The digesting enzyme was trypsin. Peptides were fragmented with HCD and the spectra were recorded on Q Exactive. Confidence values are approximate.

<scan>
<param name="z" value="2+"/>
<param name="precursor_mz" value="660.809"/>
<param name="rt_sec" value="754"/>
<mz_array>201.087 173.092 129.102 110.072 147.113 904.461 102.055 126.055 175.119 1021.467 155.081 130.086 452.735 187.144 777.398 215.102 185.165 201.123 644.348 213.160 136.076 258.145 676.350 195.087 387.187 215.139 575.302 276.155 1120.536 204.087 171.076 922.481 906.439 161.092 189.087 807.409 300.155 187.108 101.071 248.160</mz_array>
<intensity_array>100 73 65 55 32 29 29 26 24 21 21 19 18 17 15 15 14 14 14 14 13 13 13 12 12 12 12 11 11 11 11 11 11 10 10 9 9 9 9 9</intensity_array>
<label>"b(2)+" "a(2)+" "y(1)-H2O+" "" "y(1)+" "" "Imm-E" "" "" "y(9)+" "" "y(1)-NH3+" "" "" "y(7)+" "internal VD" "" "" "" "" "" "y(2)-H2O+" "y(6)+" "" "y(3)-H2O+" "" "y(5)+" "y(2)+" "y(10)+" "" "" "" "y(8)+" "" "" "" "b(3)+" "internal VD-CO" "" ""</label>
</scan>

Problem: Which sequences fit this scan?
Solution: AEVDETTGLEEK (confidence 0.90)

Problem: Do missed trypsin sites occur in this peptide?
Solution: Missed cleavages: none.

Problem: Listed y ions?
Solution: y1, y2, y5, y6, y7, y8, y9 and y10.

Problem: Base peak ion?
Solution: The ion observed at m/z 201.087 is b(2)+. It represents the first 2 residues (AE), charge 1+.